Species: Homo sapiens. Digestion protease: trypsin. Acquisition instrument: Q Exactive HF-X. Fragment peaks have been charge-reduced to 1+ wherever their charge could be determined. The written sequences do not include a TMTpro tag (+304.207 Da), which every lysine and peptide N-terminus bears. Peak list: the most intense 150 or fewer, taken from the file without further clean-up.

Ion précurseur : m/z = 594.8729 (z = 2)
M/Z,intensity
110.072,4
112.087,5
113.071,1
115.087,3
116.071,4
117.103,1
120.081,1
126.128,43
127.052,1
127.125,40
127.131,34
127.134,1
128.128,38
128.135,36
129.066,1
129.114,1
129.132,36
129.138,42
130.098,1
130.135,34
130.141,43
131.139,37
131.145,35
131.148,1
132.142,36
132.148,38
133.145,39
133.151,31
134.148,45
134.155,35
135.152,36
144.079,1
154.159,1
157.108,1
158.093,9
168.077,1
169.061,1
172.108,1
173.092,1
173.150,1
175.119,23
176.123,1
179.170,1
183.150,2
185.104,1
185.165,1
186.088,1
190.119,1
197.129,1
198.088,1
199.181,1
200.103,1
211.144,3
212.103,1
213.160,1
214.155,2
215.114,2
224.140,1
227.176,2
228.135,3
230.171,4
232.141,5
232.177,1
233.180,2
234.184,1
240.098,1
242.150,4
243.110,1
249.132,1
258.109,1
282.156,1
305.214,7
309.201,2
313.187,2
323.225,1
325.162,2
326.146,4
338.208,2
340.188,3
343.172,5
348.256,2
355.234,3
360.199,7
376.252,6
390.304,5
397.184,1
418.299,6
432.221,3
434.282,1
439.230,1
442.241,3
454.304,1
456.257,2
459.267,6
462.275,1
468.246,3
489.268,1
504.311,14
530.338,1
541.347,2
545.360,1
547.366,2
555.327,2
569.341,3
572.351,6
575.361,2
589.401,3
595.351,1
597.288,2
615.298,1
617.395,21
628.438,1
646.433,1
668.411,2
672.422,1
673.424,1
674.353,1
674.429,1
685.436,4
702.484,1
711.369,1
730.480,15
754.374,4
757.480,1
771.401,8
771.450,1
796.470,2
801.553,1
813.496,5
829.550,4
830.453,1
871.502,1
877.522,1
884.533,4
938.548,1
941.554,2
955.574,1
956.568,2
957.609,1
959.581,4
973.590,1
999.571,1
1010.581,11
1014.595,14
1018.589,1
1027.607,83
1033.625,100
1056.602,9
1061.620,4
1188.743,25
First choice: AQLLVQGR (confidence 99%)
Elemental formula: C46[13C]7H94N14[15N]2O14; Theoretical neutral mass: 1187.7311 Da; Precursor mass error: +0.1 ppm; Backbone bonds with an ion: 7 of 7; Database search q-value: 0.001; Residues the ladder does not order: none
Annotated peaks: y1 175.119, y2 232.141, y3 360.199, y4 459.267, y5 572.351, y6 685.436, y7 813.496, b1 376.252, b2 504.311, b3 617.395, b4 730.480, b5 829.550, b6 957.609, y1-H2O 157.108, y1-NH3 158.093, y2-NH3 215.114, y3-NH3 343.172, y4-NH3 442.241, y5-NH3 555.327, y6-NH3 668.411, y7-NH3 796.470, a1 348.256, a3 589.401, a4 702.484, a5 801.553, p 1188.743, int(QLL) 355.234, int(QLLV) 454.304, R-NH3 immonium 112.087, R immonium 129.114, cleaved tag 305.214, reporter 126.128, reporter 127.125, reporter 127.131, reporter 127.134, reporter 128.128, reporter 128.135, reporter 129.132, reporter 129.138, reporter 130.135, reporter 130.141, reporter 131.139, reporter 131.145, reporter 131.148, reporter 132.142, reporter 132.148, reporter 133.145, reporter 133.151, reporter 134.148, reporter 134.155, reporter 135.152, y1 isotope 176.123